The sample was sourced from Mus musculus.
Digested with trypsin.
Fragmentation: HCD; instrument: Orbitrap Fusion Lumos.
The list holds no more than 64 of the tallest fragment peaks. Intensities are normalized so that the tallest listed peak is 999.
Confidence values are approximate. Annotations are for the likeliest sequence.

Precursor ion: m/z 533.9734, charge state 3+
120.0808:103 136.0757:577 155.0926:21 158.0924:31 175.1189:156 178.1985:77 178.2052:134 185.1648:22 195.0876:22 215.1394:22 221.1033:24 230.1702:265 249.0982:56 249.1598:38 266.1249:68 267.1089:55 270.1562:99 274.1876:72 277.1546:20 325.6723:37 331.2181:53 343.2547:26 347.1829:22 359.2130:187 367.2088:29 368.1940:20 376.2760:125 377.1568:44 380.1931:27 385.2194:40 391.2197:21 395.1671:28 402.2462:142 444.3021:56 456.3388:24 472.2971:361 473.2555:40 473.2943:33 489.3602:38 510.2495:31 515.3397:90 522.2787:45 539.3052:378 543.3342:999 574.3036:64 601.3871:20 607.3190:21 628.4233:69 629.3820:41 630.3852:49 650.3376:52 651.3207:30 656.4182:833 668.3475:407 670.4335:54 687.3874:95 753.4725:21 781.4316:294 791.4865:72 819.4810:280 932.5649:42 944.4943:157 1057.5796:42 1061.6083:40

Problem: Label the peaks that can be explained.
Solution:
136.0757 Y immonium
158.0924 y1-NH3
175.1189 y1
230.1702 whole tag
249.0982 int(EH-H2O)
249.1598 int(LY-CO)
266.1249 int(HQ)
267.1089 int(EH)
270.1562 y4++
274.1876 y2
277.1546 int(LY)
325.6723 y5-H2O++
331.2181 a1
359.2130 b1
377.1568 int(EHQ-H2O)
380.1931 int(LEH)
385.2194 y3-NH3
391.2197 y6++
395.1671 int(EHQ)
402.2462 y3
444.3021 a2
472.2971 b2
515.3397 a3
522.2787 y4-NH3
539.3052 y4
543.3342 b3
628.4233 a4
650.3376 y5-H2O
651.3207 y5-NH3
656.4182 b4
668.3475 y5
781.4316 y6
791.4865 a5
819.4810 b5
932.5649 b6
944.4943 y7
1057.5796 y8
1061.6083 b7

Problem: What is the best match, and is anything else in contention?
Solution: {"(tmt)-ELALYLEHQVR": 0.99}